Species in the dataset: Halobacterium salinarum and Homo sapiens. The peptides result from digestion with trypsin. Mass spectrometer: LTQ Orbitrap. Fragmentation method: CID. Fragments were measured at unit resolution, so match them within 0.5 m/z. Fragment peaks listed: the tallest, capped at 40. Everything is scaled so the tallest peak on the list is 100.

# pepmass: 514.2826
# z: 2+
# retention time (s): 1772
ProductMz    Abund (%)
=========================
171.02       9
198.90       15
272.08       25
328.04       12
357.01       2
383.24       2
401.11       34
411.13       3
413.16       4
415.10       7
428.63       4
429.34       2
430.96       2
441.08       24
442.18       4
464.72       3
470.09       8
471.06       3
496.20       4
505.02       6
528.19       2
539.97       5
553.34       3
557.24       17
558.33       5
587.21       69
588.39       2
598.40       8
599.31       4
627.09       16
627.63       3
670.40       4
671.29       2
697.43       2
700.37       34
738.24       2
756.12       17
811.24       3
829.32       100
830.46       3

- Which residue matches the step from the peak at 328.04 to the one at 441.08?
  The match is leucine or isoleucine (L/I): gap 113.04, residue mass 113.08.

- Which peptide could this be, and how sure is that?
  VVELWEPR (99%)

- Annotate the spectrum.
  171.02 a2, 198.90 b2, 272.08 y2, 328.04 b3, 401.11 y3, 413.16 a4, 415.10 y6^2, 441.08 b4, 442.18 b4+i, 464.72 y7^2, 587.21 y4, 588.39 y4+i, 627.09 b5, 700.37 y5, 738.24 b6-H2O, 756.12 b6, 811.24 y6-H2O, 829.32 y6, 830.46 y6+i

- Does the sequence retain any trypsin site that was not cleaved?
  Zero missed sites.

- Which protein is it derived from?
  Replication factor A (VNG_2160C, Q9HNC3, Halobacterium salinarum), residues 253 to 260; number of other genes with the same peptide: 1.

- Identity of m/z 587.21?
  Peak at m/z 587.21, assigned y4: the last 4 residues (WEPR), charge 1+.